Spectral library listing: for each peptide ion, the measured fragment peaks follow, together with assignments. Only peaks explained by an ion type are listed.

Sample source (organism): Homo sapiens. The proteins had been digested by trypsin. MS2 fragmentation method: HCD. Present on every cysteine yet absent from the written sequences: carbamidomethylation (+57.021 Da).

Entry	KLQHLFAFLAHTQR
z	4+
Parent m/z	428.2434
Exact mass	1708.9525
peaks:
- 110.071|68 [imm(H)]
- 120.081|100 [imm(F)]
- 175.118|22 [y1]
- 191.117|36 [int(FA-28)]
- 219.112|38 [int(FA)]
- 223.154|10 [int(HL-28)]
- 233.164|29 [int(LF-28)]
- 251.149|14 [int(HL)]
- 261.158|18 [int(LF)]
- 262.139|22 [y4-18^2+]
- 271.144|26 [y4^2+]
- 297.658|13 [y5-18^2+]
- 303.176|15 [y2]
- 306.664|10 [y5^2+]
- 332.196|17 [int(LFA)]
- 353.216|18 [b3-17]
- 363.206|13 [y6^2+]
- 366.179|16 [int(FAF)]
- 404.223|66 [y3]
- 411.235|11 [b7-17^2+]
- 436.739|17 [y7^2+]
- 472.258|20 [y8^2+]
- 489.292|10 [b4-18]
- 490.276|34 [b4-17]
- 507.303|45 [b4]
- 523.272|19 [y4-18]
- 541.282|61 [y4]
- 594.308|15 [y5-18]
- 612.319|71 [y5]
- 725.402|36 [y6]
- 872.471|18 [y7]
- 943.508|10 [y8]
Est. probability: 0.99